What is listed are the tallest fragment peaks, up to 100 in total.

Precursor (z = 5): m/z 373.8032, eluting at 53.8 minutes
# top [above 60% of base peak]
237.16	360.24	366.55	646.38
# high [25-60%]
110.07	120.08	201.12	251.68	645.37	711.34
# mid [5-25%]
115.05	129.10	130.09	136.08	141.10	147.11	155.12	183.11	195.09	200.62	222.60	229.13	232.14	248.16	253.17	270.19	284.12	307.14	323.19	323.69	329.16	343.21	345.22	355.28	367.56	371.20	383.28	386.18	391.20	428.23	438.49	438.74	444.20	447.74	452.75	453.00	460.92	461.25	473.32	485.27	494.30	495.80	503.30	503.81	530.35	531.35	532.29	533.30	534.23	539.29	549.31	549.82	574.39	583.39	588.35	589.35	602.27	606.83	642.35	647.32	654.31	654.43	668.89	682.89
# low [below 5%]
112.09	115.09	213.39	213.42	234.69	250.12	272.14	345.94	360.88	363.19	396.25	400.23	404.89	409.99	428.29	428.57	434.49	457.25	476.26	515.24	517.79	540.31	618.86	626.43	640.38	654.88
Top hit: GGDRVPADLRIISAHGCK
Certainty: 99%
Modifications: none
Precursor error: +3.1 ppm
Residues the ladder does not order: D3-R4, L9-I12
Peaks accounted for:
147.11,y1
250.12,y2
307.14,y3
444.20,y4
222.60,y4(2+)
515.24,y5
602.27,y6
549.31,y10(2+)
366.55,y10(3+)
606.83,y11(2+)
404.89,y11(3+)
642.35,y12(2+)
428.57,y12(3+)
460.92,y13(3+)
115.05,b2
386.18,b4
539.29,b16(3+)
129.10,y1-H2O
130.09,y1-NH3
540.31,y10-H2O(2+)
284.12,internal-PAD
329.16,internal-GDR
371.20,internal-DRV
428.23,internal-GDRV
110.07,immonium H
112.09,immonium R-NH3
461.25,y13(3+) 13C
Likely co-fragmented peptide: IRIFDLGRK, 3+, precursor 373.23. Ions: b2 270.19, y3 360.24, b3 383.28, y4 473.32, b4 530.35, y5 588.35, b5 645.37

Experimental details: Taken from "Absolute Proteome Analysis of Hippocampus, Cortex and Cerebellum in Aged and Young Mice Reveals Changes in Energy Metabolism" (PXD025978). Species: Mus musculus. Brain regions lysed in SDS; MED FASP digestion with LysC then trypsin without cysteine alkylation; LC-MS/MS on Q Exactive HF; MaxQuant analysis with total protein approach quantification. Conditions of this sample: strain: C57BL/10J; extract: SDS lysate, MED FASP LysC and trypsin digest. Proteins were subjected to digestion with trypsin. Instrument and fragmentation method: Q Exactive HF, HCD.